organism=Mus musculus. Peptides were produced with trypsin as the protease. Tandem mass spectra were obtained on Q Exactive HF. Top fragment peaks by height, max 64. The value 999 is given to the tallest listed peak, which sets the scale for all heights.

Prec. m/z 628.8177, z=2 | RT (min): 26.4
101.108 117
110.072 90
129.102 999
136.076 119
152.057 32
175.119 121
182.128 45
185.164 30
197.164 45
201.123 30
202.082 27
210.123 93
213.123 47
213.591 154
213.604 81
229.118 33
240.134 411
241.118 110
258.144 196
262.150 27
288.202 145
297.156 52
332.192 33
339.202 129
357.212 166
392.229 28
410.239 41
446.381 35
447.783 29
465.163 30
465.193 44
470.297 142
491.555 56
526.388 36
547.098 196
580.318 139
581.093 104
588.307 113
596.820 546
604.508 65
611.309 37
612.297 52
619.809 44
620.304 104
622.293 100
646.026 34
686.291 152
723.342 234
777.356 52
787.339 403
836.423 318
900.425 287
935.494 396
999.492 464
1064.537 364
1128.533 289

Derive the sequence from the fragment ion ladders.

In neutral form, the 2+ precursor at m/z 628.8177 has a mass of 1255.621 Da.

The y ions, taken from the C-terminus, build up from water plus a proton (19.018):
y1 175.119: +156.101 = R
y2 262.150: +87.031 = S
y(n) 686.291: +424.141 = a stretch of undetermined residues
y(n) 787.339: +101.048 = T
y(n) 900.425: +113.086 = L/I
y(n) 999.492: +99.067 = V
y(n) 1128.533: +129.041 = E
From the final y ion to the full peptide (MH+): 128.10 = K

b ladder, starting at 1.007 for a proton, read from the N-terminus:
b2 258.144: +257.137 = perhaps E + K, or R + T (order unknown)
b3 357.212: +99.068 = V
b4 470.297: +113.085 = L/I

So far the sequence reads KEVLT[424.141]SR, with masses in place of the unread parts. I and L are not distinguished.

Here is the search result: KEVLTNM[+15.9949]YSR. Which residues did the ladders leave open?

424.141 = NM[+15.9949]Y (calculated 424.142)
The peptide's calculated mass is 1255.623 Da.

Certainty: 99%
Labelled peaks: y1 = 175.119 | y2 = 262.150 | y5 = 686.291 | y6 = 787.339 | y7 = 900.425 | y8 = 999.492 | y9 = 1128.533 | b2 = 258.144 | b3 = 357.212 | b4 = 470.297 | y5-CH4SO = 622.293 | y6-CH4SO = 723.342 | y7-CH4SO = 836.423 | y8-CH4SO = 935.494 | y9-CH4SO = 1064.537 | b2-H2O = 240.134 | b2-NH3 = 241.118 | b3-H2O = 339.202 | a1 = 101.108 | prec-CH4SO^2+ = 596.820 | prec-H2O^2+ = 619.809 | prec-NH3^2+ = 620.304 | imm(Y) = 136.076